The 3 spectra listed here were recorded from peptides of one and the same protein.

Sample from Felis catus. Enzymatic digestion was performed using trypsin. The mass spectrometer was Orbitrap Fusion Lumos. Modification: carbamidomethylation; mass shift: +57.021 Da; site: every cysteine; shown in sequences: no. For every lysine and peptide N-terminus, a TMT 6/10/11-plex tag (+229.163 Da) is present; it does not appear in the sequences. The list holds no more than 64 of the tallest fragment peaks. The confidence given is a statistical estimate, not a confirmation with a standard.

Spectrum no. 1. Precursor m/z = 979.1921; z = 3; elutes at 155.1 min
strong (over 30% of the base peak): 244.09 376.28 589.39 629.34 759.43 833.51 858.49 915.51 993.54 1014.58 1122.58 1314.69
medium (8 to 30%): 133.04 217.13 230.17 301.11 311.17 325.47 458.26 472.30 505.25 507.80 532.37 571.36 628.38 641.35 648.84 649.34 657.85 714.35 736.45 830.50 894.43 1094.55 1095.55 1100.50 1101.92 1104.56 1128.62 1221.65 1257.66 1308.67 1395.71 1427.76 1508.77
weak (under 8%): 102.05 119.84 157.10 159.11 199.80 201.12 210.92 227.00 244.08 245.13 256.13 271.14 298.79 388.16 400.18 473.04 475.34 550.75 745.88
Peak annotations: y1 376.28; y2 475.34; y3 532.37; y4 589.39; y5 736.45; y6 833.51; y7 993.54; y8 1122.58; y9 1221.65; y10 1308.67; y11 1395.71; b2 472.30; b3 571.36; b4 628.38; b5 759.43; b6 858.49; b7 915.51; b8 1014.58; b9 1128.62; b10 1257.66; b11 1314.69; b12 1427.76; y8-18 1104.56; a6 830.50; int. VG 157.10; int. IS 201.12; int. PF-28 217.13; int. NE 244.09; int. PF 245.13; int. GVN 271.14; int. NEG 301.11; int. GVNE 400.18; Imm-E 102.05; Imm-C(cam) 133.04; tag ion 230.17
Ranked matches:
#1 LEVGMVGVNEGLISSVECPFGGVK	99%

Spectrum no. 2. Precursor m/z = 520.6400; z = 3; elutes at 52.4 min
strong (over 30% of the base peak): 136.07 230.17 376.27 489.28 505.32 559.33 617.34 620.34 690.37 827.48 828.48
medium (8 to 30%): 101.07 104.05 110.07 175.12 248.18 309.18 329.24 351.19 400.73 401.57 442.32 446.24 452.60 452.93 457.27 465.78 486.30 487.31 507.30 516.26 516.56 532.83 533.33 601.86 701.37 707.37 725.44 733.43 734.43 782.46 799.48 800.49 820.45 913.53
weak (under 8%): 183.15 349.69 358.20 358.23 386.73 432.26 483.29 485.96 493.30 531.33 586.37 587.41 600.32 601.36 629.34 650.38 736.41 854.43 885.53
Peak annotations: y1 376.27; y2 505.32; y3 620.34; y4 733.43; b2 432.26; b4 617.34; b6 827.48; y2-18 487.31; b4-17 600.32; a6 799.48; Imm-Q 101.07; tag ion 230.17; a6 isotope 800.49
Ranked matches:
#1 TTQGPLIDEK	98%

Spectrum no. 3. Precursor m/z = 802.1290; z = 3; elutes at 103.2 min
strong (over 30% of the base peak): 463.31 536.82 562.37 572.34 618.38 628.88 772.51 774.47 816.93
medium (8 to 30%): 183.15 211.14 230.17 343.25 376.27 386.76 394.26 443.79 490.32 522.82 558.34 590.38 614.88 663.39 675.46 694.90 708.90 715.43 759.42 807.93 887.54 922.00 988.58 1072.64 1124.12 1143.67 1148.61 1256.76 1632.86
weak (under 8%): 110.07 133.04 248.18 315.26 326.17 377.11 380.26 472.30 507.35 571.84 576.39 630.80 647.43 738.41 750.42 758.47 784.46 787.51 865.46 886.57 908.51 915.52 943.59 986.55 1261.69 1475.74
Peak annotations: y1 376.27; y2 463.31; y3 562.37; y4 675.46; y5 772.51; y5^2+ 386.76; y6 887.54; y7 988.58; y8 1148.61; y9 1261.69; b3 787.51; b3^2+ 394.26; b4 886.57; b4^2+ 443.79; b5 943.59; b5^2+ 472.30; b6 1072.64; b6^2+ 536.82; b7 1143.67; b7^2+ 572.34; b8 1256.76; b8^2+ 628.88; b9^2+ 708.90; b10^2+ 759.42; b11 1632.86; b11^2+ 816.93; b12^2+ 865.46; b13^2+ 922.00; b10-18^2+ 750.42; b11-18^2+ 807.93; int. PL-28 183.15; int. PL 211.14; int. DPL 326.17; int. CTD 377.11; Imm-C(cam) 133.04; tag ion 230.17
Ranked matches:
#1 AKEVGEALCTDPLVSK	99%

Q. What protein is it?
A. Succinate-semialdehyde dehydrogenase (ALDH5A1, A0ABI7ZDB1).

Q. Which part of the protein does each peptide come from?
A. AKEVGEALCTDPLVSK (252-267), TTQGPLIDEK (366-375), LEVGMVGVNEGLISSVECPFGGVK (473-496).

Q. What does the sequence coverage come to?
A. They cover 10% of the protein, 50 of its 523 residues.